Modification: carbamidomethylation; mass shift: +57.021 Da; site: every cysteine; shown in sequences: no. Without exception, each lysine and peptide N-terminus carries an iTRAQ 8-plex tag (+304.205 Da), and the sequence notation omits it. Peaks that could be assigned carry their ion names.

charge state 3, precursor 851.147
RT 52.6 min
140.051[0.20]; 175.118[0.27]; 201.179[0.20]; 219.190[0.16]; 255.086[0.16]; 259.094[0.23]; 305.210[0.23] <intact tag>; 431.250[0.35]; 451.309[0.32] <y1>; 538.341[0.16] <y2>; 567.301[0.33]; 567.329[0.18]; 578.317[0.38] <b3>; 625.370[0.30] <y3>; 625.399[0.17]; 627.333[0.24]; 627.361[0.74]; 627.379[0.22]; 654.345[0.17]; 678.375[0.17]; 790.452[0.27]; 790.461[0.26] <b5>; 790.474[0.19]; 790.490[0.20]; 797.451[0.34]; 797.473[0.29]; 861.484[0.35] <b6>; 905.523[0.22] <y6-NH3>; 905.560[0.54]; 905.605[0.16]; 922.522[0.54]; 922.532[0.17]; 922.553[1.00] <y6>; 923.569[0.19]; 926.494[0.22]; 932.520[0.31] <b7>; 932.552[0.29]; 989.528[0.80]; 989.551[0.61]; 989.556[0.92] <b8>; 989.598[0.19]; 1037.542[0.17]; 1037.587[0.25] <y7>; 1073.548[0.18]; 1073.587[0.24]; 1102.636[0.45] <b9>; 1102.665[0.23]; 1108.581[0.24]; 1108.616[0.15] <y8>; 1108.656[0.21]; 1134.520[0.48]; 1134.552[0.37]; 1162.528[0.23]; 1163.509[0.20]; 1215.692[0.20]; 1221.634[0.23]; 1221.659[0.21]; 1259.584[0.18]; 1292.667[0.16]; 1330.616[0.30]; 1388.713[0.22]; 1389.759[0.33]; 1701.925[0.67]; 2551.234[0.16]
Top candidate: SADVLAAGLLEVADPSLSSK (confidence 99%)
PTMs: only the fixed ones; Formula: C98[13C]14H191N27[15N]2O37; Theoretical neutral mass: 2550.4366 Da; Bond coverage: 12 of 19; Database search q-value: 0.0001

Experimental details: Biological source: Arachis hypogaea. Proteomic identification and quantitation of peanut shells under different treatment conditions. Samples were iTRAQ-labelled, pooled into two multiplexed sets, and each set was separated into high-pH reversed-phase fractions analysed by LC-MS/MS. Sample details: run type: fraction series; material: shell; extract: high-pH reversed-phase peptide fraction; itraq channels: mixed treatment conditions. Digestion of the proteins employed trypsin. Instrument for these spectra: TripleTOF 5600.